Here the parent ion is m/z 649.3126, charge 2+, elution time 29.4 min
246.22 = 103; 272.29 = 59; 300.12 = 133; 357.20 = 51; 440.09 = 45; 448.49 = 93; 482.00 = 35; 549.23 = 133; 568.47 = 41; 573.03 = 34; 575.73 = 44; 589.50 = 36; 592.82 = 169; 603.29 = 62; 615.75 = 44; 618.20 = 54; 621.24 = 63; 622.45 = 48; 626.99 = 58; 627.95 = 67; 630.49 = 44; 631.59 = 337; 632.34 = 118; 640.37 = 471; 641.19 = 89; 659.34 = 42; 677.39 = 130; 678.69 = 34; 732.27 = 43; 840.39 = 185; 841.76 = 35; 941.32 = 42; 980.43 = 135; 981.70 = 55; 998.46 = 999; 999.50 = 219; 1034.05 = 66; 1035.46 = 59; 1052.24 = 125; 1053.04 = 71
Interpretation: LWGTYQTSDAR
Confidence: near certain, 99%
Modifications: none; Elemental formula: C57H84N16O19; Error: +0.6 ppm; Matched intensity: 72%; Bonds covered: 8 of 10; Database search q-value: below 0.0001; Precursor neutral mass: 1296.611 Da; Residues whose order the peaks leave open: S8-D9, A10-R11
Explained peaks: 246.22 [y2], 272.29 [a2], 300.12 [b2], 357.20 [b3], 440.09 [b4-H2O], 448.49 [y4], 549.23 [y5], 592.82 [y10++], 603.29 [b5-H2O], 621.24 [b5], 640.37 [p-H2O++], 659.34 [y6-H2O], 677.39 [y6], 732.27 [b6-NH3], 840.39 [y7], 941.32 [y8], 980.43 [y9-H2O], 998.46 [y9], 999.50 [y9 M+1], 1035.46 [b9-NH3], 1052.24 [b9]

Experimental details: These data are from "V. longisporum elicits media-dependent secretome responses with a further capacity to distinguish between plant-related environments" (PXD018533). organism=Verticillium longisporum. Recorded for this sample: strain: Vl43; material: culture supernatant (exoproteome); medium: simulated xylem medium; time: 4 days in test medium after 4 days pre-culture. Peptides were generated by digestion with trypsin. These are CID spectra acquired on LTQ Orbitrap Velos. MS2 resolution: low (0.5 m/z tolerance).